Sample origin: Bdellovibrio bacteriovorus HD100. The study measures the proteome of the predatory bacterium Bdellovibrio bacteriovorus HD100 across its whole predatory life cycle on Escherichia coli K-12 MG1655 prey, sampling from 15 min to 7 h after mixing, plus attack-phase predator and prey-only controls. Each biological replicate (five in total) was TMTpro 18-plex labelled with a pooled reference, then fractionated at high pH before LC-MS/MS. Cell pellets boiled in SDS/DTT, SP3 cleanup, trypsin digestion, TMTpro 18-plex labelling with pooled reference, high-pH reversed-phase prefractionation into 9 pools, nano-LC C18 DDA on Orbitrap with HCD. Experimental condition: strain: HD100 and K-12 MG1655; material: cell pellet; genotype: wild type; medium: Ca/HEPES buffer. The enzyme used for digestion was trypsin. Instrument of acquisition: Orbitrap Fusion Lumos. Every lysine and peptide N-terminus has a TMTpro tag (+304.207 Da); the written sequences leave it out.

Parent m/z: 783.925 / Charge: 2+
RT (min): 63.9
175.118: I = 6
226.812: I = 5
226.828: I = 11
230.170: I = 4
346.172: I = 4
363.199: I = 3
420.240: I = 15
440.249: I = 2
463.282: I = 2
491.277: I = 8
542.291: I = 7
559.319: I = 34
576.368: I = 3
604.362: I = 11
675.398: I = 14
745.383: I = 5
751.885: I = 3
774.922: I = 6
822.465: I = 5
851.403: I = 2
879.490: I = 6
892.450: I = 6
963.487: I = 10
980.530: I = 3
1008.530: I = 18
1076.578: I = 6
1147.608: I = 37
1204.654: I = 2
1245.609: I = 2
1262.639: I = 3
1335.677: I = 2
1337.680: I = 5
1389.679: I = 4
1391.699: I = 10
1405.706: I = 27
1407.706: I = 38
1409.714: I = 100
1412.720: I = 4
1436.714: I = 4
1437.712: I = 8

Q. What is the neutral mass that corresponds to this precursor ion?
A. A neutral mass of 1565.835 Da follows from (m/z − 1.00728) × 2.

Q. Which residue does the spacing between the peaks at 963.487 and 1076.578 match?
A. Subtraction gives 113.091, which matches the residue mass of leucine or isoleucine (L/I) (113.084).

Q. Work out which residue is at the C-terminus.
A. Arginine, symbol R.

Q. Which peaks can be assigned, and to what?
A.
175.118: y1
346.172: y3-NH3
363.199: y3
420.240: b1
463.282: a2
491.277: b2
542.291: y5-NH3
559.319: y5
576.368: a3
604.362: b3
675.398: b4
745.383: y7
774.922: precursor-H2O^2+
822.465: b5
879.490: b6
892.450: y8
963.487: y9
980.530: a7
1008.530: b7
1076.578: y10
1147.608: y11
1204.654: b9

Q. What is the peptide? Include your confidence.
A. DALAFGEPVSTR (very high)

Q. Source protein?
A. SMC-Scp complex subunit ScpB (Bd1977, Q6MLN0), residues 347 to 358.

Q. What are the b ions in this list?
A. b1, b2, b3, b4, b5, b6, b7 and b9.